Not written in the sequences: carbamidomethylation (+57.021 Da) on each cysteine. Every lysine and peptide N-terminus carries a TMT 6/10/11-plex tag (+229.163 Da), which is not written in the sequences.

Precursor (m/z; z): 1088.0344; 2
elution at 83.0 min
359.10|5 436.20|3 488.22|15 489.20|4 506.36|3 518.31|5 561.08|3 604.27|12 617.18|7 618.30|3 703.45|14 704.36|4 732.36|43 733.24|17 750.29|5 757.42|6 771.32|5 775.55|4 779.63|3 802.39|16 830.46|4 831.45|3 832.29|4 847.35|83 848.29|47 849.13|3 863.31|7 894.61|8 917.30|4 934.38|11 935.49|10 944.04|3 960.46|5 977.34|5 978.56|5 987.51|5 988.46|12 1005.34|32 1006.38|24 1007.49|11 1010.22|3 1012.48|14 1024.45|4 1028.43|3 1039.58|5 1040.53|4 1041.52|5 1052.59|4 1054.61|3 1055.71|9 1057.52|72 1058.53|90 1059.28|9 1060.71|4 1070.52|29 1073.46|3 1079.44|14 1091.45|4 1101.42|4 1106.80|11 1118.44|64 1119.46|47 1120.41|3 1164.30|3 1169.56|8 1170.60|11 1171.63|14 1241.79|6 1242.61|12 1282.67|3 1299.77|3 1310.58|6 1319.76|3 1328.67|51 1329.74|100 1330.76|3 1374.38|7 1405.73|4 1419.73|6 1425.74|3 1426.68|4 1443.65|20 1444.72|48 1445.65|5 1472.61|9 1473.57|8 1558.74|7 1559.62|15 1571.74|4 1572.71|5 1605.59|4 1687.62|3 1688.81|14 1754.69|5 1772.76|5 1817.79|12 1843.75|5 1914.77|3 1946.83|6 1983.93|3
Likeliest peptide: EEEDDSALPQEVSIAASR
Confidence: 99%
Lower-ranked matches: none
Calculated monoisotopic mass: 2174.0542 Da | Mass error: +0.0 ppm | Backbone bonds with an ion: 12 of 17 | Source protein: E3 ubiquitin-protein ligase ZFP91 (ZFP91, Q96JP5) | Location: 130-147 | Order not shown by the fragments: S13-R18
Ions assigned: 604.27 = y6; 703.45 = y7; 832.29 = y8; 960.46 = y9; 1057.52 = y10; 1170.60 = y11; 1241.79 = y12; 1328.67 = y13; 1443.65 = y14; 1558.74 = y15; 359.10 = b1; 488.22 = b2; 617.18 = b3; 732.36 = b4; 847.35 = b5; 934.38 = b6; 1005.34 = b7; 1118.44 = b8; 1472.61 = b11; 1571.74 = b12; 1039.58 = y10-H2O; 1310.58 = y13-H2O; 1425.74 = y14-H2O; 1426.68 = y14-NH3; 987.51 = b7-H2O; 1754.69 = b14-NH3; 1983.93 = b17-NH3; 977.34 = a7; 489.20 = b2 13C; 618.30 = b3 13C; 733.24 = b4 13C; 848.29 = b5 13C; 1006.38 = b7 13C; 1119.46 = b8 13C; 1473.57 = b11 13C

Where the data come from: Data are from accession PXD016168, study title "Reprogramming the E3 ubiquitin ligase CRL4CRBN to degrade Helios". The sample material stems from Homo sapiens. The digestion used trypsin. Run on Orbitrap Fusion Lumos, fragmented with CID. Expect fragment mass errors of up to 0.5 m/z.